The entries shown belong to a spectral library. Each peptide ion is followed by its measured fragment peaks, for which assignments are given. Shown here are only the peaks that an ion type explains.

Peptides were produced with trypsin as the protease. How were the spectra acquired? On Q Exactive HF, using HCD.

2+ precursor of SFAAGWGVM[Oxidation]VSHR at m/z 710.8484
101.071/115 = internal AG-28
110.072/344 = Imm-H
112.087/57 = Imm-R-17
115.087/98 = internal AA-28
120.081/374 = Imm-F
129.066/72 = internal AG
129.103/290 = internal GV-28
143.082/79 = internal AA
157.097/52 = internal GV
158.093/49 = y1-17
159.092/284 = Imm-W
159.113/43 = internal VS-28
169.097/50 = internal VS-18
175.119/486 = y1
187.108/92 = internal VS
200.103/61 = internal AAG
207.113/1000 = a2
216.113/68 = internal GW-28
219.113/54 = internal FA
235.108/966 = b2
244.108/85 = internal GW
288.134/77 = b3-18
306.145/790 = b3
312.178/111 = y2
359.172/40 = b4-18
377.182/55 = b4
399.210/209 = y3
401.206/86 = y7(2+)
406.209/49 = a5
416.193/113 = b5-18
434.204/76 = b5
490.757/61 = y9-64(2+)
494.245/100 = y8(2+)
498.279/129 = y4
522.756/101 = y9(2+)
526.276/47 = y10-64(2+)
558.275/93 = y10(2+)
561.794/44 = y11-64(2+)
581.316/152 = y5-64
593.793/75 = y11(2+)
645.314/225 = y5
680.384/81 = y6-64
737.405/535 = y7-64
744.382/91 = y6
801.403/613 = y7
923.485/169 = y8-64
980.505/479 = y9-64
987.482/184 = y8
1044.503/337 = y9
1051.543/216 = y10-64
1115.542/163 = y10
1122.580/154 = y11-64
1186.580/101 = y11
Reliability: near certain